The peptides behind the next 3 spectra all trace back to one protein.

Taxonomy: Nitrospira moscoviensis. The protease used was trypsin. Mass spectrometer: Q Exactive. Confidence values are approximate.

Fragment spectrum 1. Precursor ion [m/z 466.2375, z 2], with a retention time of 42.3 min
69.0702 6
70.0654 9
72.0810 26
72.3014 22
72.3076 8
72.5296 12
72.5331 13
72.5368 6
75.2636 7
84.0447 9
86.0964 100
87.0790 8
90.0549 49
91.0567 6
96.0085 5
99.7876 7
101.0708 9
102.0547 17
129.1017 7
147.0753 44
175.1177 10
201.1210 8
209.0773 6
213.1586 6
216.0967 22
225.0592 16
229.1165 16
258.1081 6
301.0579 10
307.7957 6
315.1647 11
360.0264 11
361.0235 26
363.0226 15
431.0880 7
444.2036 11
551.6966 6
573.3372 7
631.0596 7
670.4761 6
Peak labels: 90.0549 -> y1, 147.0753 -> y2, 216.0967 -> b2, 315.1647 -> b3, 444.2036 -> b4, 258.1081 -> y3-H2O, 201.1210 -> VE-CO internal, 213.1586 -> VI internal, 229.1165 -> VE internal, 72.0810 -> imm(V), 84.0447 -> imm(E-H2O), 86.0964 -> imm(L/I), 102.0547 -> imm(E), 91.0567 -> y1 isotope
Proposed sequence: TNVEVIEGA
Assignment confidence: 98%

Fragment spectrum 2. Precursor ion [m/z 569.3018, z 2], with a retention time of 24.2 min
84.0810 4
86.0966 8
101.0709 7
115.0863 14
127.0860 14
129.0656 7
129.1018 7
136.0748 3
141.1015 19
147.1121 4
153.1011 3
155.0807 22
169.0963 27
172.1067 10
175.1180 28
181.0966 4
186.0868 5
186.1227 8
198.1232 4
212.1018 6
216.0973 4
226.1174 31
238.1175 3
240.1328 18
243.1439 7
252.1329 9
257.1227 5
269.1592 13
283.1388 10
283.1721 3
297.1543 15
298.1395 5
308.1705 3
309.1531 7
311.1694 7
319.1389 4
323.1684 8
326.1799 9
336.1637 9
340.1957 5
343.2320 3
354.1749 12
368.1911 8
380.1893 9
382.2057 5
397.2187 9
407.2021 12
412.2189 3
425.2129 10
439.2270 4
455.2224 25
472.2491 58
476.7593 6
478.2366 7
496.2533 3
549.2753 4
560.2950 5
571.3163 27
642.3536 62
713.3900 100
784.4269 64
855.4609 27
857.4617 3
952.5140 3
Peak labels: 175.1180 -> y1, 472.2491 -> y4, 571.3163 -> y5, 642.3536 -> y6, 713.3900 -> y7, 784.4269 -> y8, 855.4609 -> y9, 952.5140 -> y10, 476.7593 -> y10^2, 129.0656 -> b2, 186.0868 -> b3, 283.1388 -> b4, 354.1749 -> b5, 425.2129 -> b6, 496.2533 -> b7, 455.2224 -> y4-NH3, 336.1637 -> b5-H2O, 407.2021 -> b6-H2O, 478.2366 -> b7-H2O, 549.2753 -> b8-H2O, 101.0709 -> a2, 326.1799 -> a5, 397.2187 -> a6, 560.2950 -> prec-H2O^2, 127.0860 -> GP-CO internal, 141.1015 -> PA-CO internal, 155.0807 -> GP internal, 169.0963 -> PA internal, 226.1174 -> AGP internal, 240.1328 -> PAA internal, 297.1543 -> AGPA internal, 298.1395 -> PAE internal, 311.1694 -> PAAA internal, 382.2057 -> PAAAA internal
Proposed sequence: GAGPAAAAVPAER
Assignment confidence: 99%

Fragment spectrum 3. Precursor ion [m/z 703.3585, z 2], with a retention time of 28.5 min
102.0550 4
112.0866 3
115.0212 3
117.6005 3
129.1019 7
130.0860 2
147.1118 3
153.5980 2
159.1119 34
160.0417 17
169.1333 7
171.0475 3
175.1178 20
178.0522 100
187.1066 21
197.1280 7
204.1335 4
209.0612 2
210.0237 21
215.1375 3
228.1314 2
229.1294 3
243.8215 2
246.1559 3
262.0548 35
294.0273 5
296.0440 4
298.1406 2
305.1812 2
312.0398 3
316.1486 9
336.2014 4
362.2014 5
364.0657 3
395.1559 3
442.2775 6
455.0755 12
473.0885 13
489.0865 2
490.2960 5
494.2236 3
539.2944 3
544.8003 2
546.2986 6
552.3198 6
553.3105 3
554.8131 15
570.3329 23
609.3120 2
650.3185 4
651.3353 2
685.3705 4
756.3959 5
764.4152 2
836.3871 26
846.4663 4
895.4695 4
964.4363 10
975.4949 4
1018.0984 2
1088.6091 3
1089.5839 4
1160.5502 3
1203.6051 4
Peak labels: 175.1178 -> y1, 246.1559 -> y2, 442.2775 -> y4, 570.3329 -> y5, 685.3705 -> y6, 756.3959 -> y7, 554.8131 -> y10^2, 395.1559 -> b4, 494.2236 -> b5, 650.3185 -> b6, 836.3871 -> b8, 964.4363 -> b9, 1160.5502 -> b11, 229.1294 -> y2-NH3, 553.3105 -> y5-NH3, 895.4695 -> y8-NH3, 546.2986 -> y10-NH3^2, 539.2944 -> PVRAD internal, 102.0550 -> imm(E), 112.0866 -> imm(R-NH3)
Proposed sequence: [-17.0265]-QGEPVRADQPVAR
Assignment confidence: 99%
Probably mixed in: SVELEENLKGTGK (2+), giving 147.1118 -> y1, 187.1066 -> b2, 204.1335 -> y2, 305.1812 -> y3, 316.1486 -> b3, 362.2014 -> y4, 490.2960 -> y5, 846.4663 -> y8

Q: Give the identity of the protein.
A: KOW domain-containing protein (NITMOv2_3301, A0A0K2GFR2).

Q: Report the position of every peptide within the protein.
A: QGEPVRADQPVAR (33-45), GAGPAAAAVPAER (298-310), TNVEVIEGA (367-375).

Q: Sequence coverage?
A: Of 375 residues, they cover 35 (9%).